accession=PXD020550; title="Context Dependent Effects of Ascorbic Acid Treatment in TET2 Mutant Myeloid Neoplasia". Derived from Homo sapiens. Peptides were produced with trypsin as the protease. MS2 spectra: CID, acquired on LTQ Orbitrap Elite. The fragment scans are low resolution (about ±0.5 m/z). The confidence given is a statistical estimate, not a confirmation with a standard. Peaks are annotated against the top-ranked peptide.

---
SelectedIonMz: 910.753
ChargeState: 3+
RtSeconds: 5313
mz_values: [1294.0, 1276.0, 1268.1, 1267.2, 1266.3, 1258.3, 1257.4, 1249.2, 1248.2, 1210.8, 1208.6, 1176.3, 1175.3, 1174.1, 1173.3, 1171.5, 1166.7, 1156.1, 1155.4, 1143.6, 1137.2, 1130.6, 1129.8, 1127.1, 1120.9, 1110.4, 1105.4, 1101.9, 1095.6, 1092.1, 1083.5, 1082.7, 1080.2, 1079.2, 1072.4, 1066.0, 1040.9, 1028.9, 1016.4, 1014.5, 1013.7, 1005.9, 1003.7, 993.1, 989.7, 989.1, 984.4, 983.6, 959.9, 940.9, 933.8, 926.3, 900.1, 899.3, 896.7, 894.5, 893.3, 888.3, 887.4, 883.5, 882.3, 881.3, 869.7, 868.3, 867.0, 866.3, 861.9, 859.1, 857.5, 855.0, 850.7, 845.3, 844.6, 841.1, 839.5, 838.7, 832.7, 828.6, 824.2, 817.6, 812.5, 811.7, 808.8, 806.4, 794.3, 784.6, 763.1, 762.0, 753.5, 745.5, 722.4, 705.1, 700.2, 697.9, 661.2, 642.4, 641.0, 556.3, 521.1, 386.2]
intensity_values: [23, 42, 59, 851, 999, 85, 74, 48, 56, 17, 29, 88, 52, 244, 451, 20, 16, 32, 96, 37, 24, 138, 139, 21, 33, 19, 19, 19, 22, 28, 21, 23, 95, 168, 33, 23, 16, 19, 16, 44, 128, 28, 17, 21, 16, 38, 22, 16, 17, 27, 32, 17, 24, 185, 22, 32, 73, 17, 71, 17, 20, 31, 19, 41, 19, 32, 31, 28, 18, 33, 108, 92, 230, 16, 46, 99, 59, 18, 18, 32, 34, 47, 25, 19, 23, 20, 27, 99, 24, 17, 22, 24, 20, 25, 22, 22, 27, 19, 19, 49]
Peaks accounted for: y9 at 1143.6, y12(2+) at 762.0, y16(2+) at 1013.7, y17(2+) at 1079.2, y18(2+) at 1129.8, y19(2+) at 1173.3, y20(2+) at 1266.3, b3 at 386.2, b10 at 1208.6, b21(3+) at 850.7, y20-H2O(3+) or y20-NH3(3+) at 838.7
Match: AQWSTMC[+57.0215]MLVELHTQSQDRFVY - firm
Modifications: carbamidomethylation on C7; Chemical formula: C119H180N32O36S3; Monoisotopic mass: 2729.2400 Da; Intensity explained: 35%; Protein: Histone acetyltransferase p300 (EP300, Q09472); Residues: 1647-1668; Peptide ends: one end was not made by the enzyme; Residues the ladder does not order: A1-Q2, C7-V10, E11-H13, T14-V21